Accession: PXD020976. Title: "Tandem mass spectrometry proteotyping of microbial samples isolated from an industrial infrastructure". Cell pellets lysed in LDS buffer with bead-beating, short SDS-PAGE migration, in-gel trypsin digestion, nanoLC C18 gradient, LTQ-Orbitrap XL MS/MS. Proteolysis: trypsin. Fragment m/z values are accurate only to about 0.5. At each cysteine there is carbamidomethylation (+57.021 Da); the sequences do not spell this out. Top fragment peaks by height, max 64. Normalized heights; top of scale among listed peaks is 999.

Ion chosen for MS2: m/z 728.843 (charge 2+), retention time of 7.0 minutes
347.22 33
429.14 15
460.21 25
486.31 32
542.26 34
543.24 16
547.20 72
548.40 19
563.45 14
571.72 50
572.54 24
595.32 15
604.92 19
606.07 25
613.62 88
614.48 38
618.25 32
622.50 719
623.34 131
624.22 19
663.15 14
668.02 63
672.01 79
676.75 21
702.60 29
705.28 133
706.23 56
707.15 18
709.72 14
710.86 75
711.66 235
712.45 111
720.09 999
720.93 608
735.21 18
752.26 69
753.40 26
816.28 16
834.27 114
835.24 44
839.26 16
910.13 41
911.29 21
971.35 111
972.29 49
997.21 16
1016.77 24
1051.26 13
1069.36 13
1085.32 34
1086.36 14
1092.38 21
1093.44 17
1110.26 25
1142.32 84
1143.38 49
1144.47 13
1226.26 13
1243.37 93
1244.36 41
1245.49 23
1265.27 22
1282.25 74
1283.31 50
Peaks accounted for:
y3 347.22
y4 460.21
y5 547.20
y11^2 571.72
b6-NH3 606.07
y6 618.25
y12^2 622.50
y7 705.28
y7 M+1 706.23
precursor-H2O^2 720.09
b7 752.26
b7 M+1 753.40
y8 834.27
y8 M+1 835.24
b8 839.26
y9 971.35
y9 M+1 972.29
y10 1085.32
y10 M+1 1086.36
b11-H2O 1092.38
y11 1142.32
y11 M+1 1143.38
y12 1243.37
y12 M+1 1244.36
Assignment: NVTGNHESASLGDR
Certainty: 99%
Modifications: none | Chemical formula: C57H93N21O24 | Calculated monoisotopic mass: 1455.6702 Da | Explained intensity: 58% | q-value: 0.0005